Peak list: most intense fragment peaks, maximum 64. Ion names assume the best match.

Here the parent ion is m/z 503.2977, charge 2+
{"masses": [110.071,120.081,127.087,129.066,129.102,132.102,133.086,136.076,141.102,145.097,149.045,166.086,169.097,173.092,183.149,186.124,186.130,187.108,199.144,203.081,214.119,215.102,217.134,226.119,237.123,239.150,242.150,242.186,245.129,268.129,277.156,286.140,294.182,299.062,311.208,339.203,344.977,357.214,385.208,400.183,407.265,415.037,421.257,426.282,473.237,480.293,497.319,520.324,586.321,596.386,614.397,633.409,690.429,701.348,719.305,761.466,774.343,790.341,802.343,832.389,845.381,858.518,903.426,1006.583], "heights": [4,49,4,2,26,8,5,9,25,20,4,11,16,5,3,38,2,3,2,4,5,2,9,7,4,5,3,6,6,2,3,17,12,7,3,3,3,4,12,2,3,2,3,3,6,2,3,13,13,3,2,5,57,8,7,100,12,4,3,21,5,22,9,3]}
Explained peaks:
| m/z | ion |
|---|---|
| 166.086 | y1 |
| 421.257 | y3 |
| 520.324 | y4 |
| 633.409 | y5 |
| 690.429 | y6 |
| 761.466 | y7 |
| 858.518 | y8 |
| 245.129 | b2 |
| 217.134 | a2 |
| 129.066 | AG internal |
| 141.102 | PA-CO internal |
| 169.097 | PA internal |
| 226.119 | PAG internal |
| 242.150 | AGI internal |
| 339.203 | PAGI internal |
| 426.282 | GIVR internal |
| 120.081 | imm(F) |
First choice: FPAGIVRVF
Confidence in the match: secure
Modified residues: none
Molecular formula: C50H76N12O10
Calculated monoisotopic mass: 1004.5807 Da
Precursor error: +0.1 ppm
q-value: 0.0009
Protein match: F-BAR domain only protein 1 (FCHO1, O14526)
Position in protein: 659-667
Protein's organism: Homo sapiens
Order not fixed by the main ion series: R7-V8

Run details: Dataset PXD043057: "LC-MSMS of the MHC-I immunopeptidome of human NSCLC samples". The material is from Homo sapiens. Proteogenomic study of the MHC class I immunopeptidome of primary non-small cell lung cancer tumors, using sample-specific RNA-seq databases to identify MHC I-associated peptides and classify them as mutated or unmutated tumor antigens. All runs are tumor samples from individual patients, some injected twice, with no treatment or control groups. Peptides analyzed as is, no protease digest. Acquisition was done on orbitrap.